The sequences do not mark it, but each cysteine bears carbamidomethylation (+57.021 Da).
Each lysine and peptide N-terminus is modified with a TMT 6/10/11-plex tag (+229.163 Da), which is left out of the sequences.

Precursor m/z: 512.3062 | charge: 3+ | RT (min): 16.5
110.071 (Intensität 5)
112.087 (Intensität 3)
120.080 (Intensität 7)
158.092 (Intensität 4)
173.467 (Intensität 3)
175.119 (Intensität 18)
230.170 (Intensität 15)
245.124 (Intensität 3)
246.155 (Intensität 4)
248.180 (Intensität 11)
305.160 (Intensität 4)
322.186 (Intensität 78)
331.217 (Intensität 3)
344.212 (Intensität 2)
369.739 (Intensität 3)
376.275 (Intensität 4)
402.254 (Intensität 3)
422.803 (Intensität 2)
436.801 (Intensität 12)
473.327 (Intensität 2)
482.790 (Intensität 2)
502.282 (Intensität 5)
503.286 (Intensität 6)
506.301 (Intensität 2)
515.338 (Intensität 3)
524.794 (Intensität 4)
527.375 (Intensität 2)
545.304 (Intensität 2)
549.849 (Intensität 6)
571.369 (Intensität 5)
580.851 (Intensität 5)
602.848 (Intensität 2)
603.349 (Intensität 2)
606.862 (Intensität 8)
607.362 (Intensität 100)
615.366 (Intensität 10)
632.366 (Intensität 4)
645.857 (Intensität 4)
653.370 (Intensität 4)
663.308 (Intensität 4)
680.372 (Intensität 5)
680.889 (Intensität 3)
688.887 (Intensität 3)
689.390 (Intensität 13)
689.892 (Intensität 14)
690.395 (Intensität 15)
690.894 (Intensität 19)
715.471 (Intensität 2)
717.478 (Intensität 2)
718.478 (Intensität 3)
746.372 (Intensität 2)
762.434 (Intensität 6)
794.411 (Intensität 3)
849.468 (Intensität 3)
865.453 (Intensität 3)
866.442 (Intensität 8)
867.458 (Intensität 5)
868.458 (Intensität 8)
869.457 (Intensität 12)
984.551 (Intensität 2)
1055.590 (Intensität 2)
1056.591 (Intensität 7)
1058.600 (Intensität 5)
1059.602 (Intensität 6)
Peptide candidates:
1. TALKPEDFR: probable, 90%
Chemical formula: C64[13C]8H117N15[15N]2O19
Calculated monoisotopic mass: 1533.8921 Da
Error: +3.1 ppm
Intensity explained: 52%
Taxon: Chaetomium thermophilum
Observed mass: 1533.897 Da
Residues whose order the peaks leave open: P5-E6
Fragment matches: {"607.362": "b7++", "322.186": "y2+", "175.119": "y1+", "230.170": "tag ion", "436.801": "b4++", "120.080": "Imm-F", "549.849": "b6++", "158.092": "y1-NH3+", "305.160": "y2-NH3+", "663.308": "y5+", "680.889": "b8++", "515.338": "b3+", "402.254": "b2+", "331.217": "b1+", "112.087": "Imm-R-NH3", "603.349": "y8++ iso1", "602.848": "y8++", "506.301": "precursor-H2O+++"}

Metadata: Sample source (organism): Thermochaetoides thermophila. Conditions of this sample: strain: CGMCC 3.17990; material: mycelium; medium: CCM medium; time: 3 days growth; temperature: 30, 50 and 55 °C mixed in one TMT set; fraction: 7. The digestion used trypsin. Mass spectrometer: Q Exactive Plus. Fragmentation method: HCD.